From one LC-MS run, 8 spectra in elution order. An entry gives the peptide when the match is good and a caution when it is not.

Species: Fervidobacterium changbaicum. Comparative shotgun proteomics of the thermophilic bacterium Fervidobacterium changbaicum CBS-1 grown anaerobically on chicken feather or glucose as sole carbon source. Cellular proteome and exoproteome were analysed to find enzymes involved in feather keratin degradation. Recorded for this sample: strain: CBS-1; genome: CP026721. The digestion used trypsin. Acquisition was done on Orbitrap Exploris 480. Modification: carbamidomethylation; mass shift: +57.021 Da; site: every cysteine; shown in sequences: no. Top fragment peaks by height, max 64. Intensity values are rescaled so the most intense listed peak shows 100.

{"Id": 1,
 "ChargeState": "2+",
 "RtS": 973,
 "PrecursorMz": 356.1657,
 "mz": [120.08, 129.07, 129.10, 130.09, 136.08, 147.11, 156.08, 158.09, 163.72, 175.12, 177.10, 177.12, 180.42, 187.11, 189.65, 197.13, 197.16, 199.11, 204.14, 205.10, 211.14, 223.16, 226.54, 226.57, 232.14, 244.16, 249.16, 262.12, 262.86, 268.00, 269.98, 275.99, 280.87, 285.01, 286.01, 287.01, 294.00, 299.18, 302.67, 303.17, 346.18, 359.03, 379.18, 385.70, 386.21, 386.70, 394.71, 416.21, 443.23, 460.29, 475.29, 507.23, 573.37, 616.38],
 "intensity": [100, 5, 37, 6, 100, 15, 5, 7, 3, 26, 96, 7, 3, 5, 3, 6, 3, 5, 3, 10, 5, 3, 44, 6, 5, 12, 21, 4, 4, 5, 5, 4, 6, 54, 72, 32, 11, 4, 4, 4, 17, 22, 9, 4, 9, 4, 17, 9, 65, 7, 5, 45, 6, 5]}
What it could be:
  GFGAM(ox)GR - 60%
Fragment assignments:
mz,ion
175.12,y1
232.14,y2
379.18,y3
507.23,y5
205.10,b2
262.12,b3
158.09,y1-NH3
443.23,y5-CH4SO
177.10,a2
120.08,Imm-F

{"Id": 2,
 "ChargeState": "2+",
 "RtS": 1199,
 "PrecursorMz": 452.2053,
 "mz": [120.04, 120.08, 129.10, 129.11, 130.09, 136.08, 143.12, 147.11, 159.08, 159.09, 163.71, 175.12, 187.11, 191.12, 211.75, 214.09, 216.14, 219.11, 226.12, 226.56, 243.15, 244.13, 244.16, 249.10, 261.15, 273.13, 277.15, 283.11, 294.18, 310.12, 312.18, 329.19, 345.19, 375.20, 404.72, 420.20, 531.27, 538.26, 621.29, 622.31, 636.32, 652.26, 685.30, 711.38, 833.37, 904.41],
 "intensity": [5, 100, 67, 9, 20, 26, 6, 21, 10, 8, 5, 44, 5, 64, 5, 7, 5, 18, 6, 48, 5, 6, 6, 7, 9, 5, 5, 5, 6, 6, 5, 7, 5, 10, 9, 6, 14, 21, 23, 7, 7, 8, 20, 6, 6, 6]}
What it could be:
  AFM(ox)YNNK - 99%
Fragment assignments:
mz,ion
147.11,y1
261.15,y2
375.20,y3
538.26,y4
685.30,y5
219.11,b2
129.10,y1-H2O
130.09,y1-NH3
243.15,y2-H2O
244.13,y2-NH3
191.12,a2
420.20,precursor-CH4SO^2
120.08,Imm-F
136.08,Imm-Y

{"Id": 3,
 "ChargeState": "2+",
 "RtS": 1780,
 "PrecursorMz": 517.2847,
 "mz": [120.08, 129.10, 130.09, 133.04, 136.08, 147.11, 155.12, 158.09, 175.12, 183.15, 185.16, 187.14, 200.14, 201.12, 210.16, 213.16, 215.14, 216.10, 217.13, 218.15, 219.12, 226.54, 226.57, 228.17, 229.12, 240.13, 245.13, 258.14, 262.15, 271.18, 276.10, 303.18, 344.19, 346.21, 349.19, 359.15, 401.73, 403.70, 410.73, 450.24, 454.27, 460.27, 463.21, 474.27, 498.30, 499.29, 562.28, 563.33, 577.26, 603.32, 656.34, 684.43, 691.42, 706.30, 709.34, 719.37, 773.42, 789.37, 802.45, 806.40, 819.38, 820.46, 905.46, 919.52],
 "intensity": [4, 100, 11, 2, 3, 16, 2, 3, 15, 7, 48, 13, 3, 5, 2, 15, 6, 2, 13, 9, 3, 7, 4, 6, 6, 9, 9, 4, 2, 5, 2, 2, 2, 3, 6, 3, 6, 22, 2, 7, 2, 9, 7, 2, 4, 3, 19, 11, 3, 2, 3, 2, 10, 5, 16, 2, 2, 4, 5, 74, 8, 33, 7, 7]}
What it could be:
  KVPFVCGAR - 99%
Fragment assignments:
mz,ion
175.12,y1
303.18,y3
463.21,y4
562.28,y5
709.34,y6
806.40,y7
403.70,y7^2
905.46,y8
228.17,b2
158.09,y1-NH3
789.37,y7-NH3
210.16,b2-H2O
344.19,internal VPF
120.08,Imm-F
133.04,Imm-C(cam)

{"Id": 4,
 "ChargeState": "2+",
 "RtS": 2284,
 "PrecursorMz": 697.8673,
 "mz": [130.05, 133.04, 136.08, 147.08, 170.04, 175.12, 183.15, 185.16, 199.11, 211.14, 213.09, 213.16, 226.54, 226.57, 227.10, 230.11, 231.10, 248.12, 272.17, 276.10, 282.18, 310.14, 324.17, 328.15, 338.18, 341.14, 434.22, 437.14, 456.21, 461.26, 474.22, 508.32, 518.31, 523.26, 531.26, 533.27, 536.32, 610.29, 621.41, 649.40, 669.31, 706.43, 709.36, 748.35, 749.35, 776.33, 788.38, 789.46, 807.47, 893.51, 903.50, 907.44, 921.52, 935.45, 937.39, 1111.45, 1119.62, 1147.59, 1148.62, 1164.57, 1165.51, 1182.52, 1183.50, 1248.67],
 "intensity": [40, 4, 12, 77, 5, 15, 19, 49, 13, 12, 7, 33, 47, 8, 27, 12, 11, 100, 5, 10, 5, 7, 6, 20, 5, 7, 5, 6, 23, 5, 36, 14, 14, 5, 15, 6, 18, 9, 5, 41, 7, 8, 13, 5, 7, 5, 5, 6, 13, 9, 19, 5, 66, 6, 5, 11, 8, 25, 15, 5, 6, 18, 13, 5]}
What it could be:
  VIVSHIGTNPETQ - 99%
Fragment assignments:
mz,ion
147.08,y1
248.12,y2
474.22,y4
213.16,b2
536.32,b5
649.40,b6
706.43,b7
807.47,b8
921.52,b9
461.26,b9^2
1248.67,b12
130.05,y1-NH3
230.11,y2-H2O
231.10,y2-NH3
456.21,y4-H2O
1164.57,y11-H2O
518.31,b5-H2O
789.46,b8-H2O
903.50,b9-H2O
185.16,a2
508.32,a5
621.41,a6
199.11,internal PE-CO
227.10,internal PE
310.14,internal PET-H2O
324.17,internal VSH
328.15,internal PET
338.18,internal SHI
341.14,internal NPE

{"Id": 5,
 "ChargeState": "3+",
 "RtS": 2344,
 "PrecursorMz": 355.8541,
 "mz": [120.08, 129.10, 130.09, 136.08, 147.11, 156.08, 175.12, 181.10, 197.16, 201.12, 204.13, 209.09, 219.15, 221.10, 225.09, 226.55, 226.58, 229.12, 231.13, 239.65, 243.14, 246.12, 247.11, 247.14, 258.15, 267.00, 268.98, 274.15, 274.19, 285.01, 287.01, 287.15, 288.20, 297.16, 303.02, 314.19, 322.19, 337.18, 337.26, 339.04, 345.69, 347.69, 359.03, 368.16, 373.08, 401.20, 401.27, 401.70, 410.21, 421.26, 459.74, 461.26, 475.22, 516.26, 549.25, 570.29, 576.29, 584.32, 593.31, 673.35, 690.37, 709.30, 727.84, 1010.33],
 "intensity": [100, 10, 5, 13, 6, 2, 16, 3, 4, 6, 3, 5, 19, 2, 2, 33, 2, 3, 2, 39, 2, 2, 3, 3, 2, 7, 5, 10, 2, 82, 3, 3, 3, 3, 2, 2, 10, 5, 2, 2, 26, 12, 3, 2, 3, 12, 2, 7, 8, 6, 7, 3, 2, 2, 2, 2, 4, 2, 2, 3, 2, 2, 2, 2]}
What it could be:
  FVEPDFRR - 99%
Fragment assignments:
mz,ion
175.12,y1
239.65,y3^2
593.31,y4
297.16,y4^2
690.37,y5
345.69,y5^2
410.21,y6^2
459.74,y7^2
247.14,b2
314.19,y2-NH3
461.26,y3-NH3
231.13,y3-NH3^2
576.29,y4-NH3
673.35,y5-NH3
337.18,y5-NH3^2
401.20,y6-H2O^2
401.70,y6-NH3^2
219.15,a2
201.12,internal VE-CO
229.12,internal VE
120.08,Imm-F

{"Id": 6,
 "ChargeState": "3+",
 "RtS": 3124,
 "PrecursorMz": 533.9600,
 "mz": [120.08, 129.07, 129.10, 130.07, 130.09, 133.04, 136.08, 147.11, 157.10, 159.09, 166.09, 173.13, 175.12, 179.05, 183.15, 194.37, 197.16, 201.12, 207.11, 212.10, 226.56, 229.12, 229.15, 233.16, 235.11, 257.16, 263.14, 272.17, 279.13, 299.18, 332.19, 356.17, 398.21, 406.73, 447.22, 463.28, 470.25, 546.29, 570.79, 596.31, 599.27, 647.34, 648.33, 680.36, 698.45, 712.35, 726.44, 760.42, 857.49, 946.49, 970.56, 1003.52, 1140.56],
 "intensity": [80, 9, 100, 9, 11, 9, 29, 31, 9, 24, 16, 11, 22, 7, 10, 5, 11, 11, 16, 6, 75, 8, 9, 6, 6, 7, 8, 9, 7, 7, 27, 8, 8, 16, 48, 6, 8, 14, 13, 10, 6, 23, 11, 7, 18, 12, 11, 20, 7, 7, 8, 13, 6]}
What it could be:
  KIFAHGWLTVN(deam)GQK - 99%
Fragment assignments:
mz,ion
147.11,y1
332.19,y3
447.22,y4
546.29,y5
647.34,y6
760.42,y7
946.49,y8
1003.52,y9
1140.56,y10
570.79,y10^2
299.18,b5^2
129.10,y1-H2O
130.09,y1-NH3
257.16,y2-H2O
356.17,internal FAH
120.08,Imm-F
159.09,Imm-W

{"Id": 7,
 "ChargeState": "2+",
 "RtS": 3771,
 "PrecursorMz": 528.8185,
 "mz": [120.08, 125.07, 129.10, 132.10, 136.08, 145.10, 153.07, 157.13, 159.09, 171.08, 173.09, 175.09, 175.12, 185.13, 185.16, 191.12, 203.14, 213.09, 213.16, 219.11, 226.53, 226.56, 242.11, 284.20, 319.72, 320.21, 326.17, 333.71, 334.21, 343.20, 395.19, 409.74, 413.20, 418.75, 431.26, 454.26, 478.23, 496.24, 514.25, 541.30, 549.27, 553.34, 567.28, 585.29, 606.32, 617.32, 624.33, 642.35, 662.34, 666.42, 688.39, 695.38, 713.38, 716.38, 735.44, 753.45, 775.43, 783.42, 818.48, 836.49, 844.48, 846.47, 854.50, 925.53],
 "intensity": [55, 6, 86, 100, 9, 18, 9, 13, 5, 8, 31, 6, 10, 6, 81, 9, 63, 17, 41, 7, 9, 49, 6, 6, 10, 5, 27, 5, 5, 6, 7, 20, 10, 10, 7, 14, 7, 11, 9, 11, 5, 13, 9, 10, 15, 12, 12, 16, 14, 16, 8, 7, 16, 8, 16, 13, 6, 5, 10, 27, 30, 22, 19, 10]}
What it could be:
  LVKPDLSTAL - 99%
Fragment assignments:
mz,ion
132.10,y1
203.14,y2
716.38,y7
844.48,y8
213.16,b2
553.34,b5
666.42,b6
333.71,b6^2
753.45,b7
854.50,b8
925.53,b9
185.13,y2-H2O
735.44,b7-H2O
836.49,b8-H2O
418.75,b8-H2O^2
454.26,b9-H2O^2
185.16,a2
145.10,internal TA-CO
173.09,internal TA
213.09,internal PD
326.17,internal PDL
413.20,internal PDLS
514.25,internal PDLST
585.29,internal PDLSTA

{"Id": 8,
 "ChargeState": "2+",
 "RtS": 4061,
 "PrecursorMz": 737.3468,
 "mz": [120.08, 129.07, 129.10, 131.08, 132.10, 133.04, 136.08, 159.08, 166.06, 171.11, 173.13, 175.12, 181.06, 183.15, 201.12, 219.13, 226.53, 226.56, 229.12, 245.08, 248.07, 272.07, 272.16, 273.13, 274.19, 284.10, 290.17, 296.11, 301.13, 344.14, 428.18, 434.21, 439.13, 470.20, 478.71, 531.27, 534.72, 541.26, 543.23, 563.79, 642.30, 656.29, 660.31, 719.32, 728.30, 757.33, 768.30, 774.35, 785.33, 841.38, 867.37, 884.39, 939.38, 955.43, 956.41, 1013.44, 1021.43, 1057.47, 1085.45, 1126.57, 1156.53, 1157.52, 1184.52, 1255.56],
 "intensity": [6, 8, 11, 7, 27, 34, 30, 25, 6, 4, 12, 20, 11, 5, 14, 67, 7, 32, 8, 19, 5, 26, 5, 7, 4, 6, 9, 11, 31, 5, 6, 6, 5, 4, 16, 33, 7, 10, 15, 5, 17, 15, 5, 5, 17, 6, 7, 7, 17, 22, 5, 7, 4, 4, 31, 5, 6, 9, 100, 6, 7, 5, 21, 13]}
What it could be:
  YHPDTNLDEVASL - 99%
Fragment assignments:
mz,ion
132.10,y1
219.13,y2
290.17,y3
301.13,b2
728.30,b6
841.38,b7
956.41,b8
478.71,b8^2
1085.45,b9
543.23,b9^2
1184.52,b10
1255.56,b11
201.12,y2-H2O
272.16,y3-H2O
1156.53,y11-NH3
939.38,b8-NH3
470.20,b8-NH3^2
534.72,b9-NH3^2
273.13,a2
131.08,internal AS-CO
159.08,internal AS
171.11,internal VA
229.12,internal LD
245.08,internal DE
344.14,internal DEV
428.18,internal PDTN
541.26,internal PDTNL
656.29,internal PDTNLD
136.08,Imm-Y